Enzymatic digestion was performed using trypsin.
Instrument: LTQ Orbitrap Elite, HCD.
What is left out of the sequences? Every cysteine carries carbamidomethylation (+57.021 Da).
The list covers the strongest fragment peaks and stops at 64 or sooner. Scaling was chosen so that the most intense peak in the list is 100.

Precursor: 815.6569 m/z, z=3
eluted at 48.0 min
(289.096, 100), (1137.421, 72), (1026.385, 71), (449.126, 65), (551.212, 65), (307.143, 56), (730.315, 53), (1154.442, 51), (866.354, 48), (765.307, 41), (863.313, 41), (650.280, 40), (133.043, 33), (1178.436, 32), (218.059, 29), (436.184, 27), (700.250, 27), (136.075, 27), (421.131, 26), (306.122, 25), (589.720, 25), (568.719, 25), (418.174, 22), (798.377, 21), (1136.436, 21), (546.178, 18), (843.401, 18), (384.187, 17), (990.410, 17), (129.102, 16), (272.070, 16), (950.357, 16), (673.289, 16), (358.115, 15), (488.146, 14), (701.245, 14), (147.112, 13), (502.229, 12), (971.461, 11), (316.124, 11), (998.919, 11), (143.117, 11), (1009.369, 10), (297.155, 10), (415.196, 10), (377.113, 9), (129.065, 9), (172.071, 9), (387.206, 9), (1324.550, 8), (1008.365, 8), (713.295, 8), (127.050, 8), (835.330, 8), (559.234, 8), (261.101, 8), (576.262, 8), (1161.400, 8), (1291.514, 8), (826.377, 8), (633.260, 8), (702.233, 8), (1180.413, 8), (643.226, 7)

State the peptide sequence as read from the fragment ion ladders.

Neutral mass 2443.949 Da (precursor m/z 815.6569, 3+).

Take water plus a proton (19.018) as the start and read the y series from the C-terminus:
y1 147.112: +128.094 = K
y2 307.143: +160.031 = C(+57.02)
y3 436.184: +129.041 = E
y4 551.212: +115.028 = D
y5 650.280: +99.068 = V
y6 765.307: +115.027 = D
y7 866.354: +101.047 = T
y8 1026.385: +160.031 = C(+57.02)
y9 1154.442: +128.057 = Q
y11 1324.550: +170.108 = a gap that could be A + V, or G + L/I
Mass difference, last y ion to MH+: 1120.41 = a gap that this step does not resolve

b ladder from the N-terminus, baseline proton = 1.007:
b2 218.059: +217.052 = a gap that could be C(+57.02) + G
b3 289.096: +71.037 = A
b4 449.126: +160.030 = C(+57.02)
b5 546.178: +97.052 = P
b6 643.226: +97.048 = P
b7 700.250: +57.024 = G
b8 863.313: +163.063 = Y
b9 950.357: +87.044 = S
b(n) 1178.436: +228.079 = a gap that could be M + P, or N + N
b(n) 1291.514: +113.078 = L/I

Joining the ladders at b 950.357 and y 1324.550: 171.06 = a gap that could be G + N
Joining the ladders at b 1178.436 and y 1324.550: 57.02 = G

That gives [217.052]ACPPGYS[171.06]GLQCTDVDECK; these steps do not settle the rest. Leu and Ile weigh the same, so both are written L.

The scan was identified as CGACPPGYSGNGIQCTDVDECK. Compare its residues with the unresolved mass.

217.052 = C(cam)G (calculated 217.052)
171.06 = GN (calculated 171.064)
Calculated mass 2443.950 Da; observed 2443.949 Da.

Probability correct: 0.99
Assigned peaks: {"147.112": "y1", "307.143": "y2", "436.184": "y3", "551.212": "y4", "650.280": "y5", "765.307": "y6", "866.354": "y7", "1026.385": "y8", "1154.442": "y9", "1324.550": "y11", "998.919": "y18^2", "218.059": "b2", "289.096": "b3", "449.126": "b4", "546.178": "b5", "643.226": "b6", "700.250": "b7", "863.313": "b8", "950.357": "b9", "1178.436": "b12", "1291.514": "b13", "129.102": "y1-18", "418.174": "y3-18", "633.260": "y5-17", "1008.365": "y8-18", "1009.369": "y8-17", "1136.436": "y9-18", "1137.421": "y9-17", "568.719": "y9-18^2", "990.410": "y18-17^2", "1161.400": "b12-17", "133.043": "a1", "261.101": "a3", "421.131": "a4", "129.065": "int. GA", "172.071": "int. GN", "316.124": "int. SGNG", "377.113": "int. CTD", "415.196": "int. PPGY", "502.229": "int. PPGYS", "136.075": "Y immonium"}